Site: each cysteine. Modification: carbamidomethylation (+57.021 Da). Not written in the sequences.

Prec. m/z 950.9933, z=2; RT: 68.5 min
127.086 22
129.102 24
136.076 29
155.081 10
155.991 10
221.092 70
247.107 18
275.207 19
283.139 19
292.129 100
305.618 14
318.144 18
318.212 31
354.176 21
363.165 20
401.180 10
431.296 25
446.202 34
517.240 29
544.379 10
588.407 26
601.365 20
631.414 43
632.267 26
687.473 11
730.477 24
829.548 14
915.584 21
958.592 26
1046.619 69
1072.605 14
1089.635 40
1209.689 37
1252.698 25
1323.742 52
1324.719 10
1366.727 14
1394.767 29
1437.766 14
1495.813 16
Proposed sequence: YGAATANYMEVVSLLK(carb)K, probability 0.90
Mods: carbamylation on K16
Elemental formula: C85H137N21O26S
Error: -2.3 ppm
Cleavages seen: 14 of 16
Protein match: Glycerol-3-phosphate dehydrogenase, mitochondrial (Gpd2, Q64521)
Location: 239-255
Residues the ladder does not order: Y1-G2, K16-K17
Fragment ions:
129.102 y1-18
136.076 imm. Y
221.092 b2
292.129 b3
318.212 y2
363.165 b4
431.296 y3
446.202 b5-18
517.240 b6-18
544.379 y4
631.414 y5
632.267 b7-17
730.477 y6
829.548 y7
958.592 y8
1072.605 y9-17
1089.635 y9
1252.698 y10
1366.727 y11
1437.766 y12

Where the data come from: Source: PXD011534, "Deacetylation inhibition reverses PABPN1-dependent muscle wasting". Species of origin: Mus musculus. Protein cleavage by trypsin. The spectra were recorded on Q Exactive.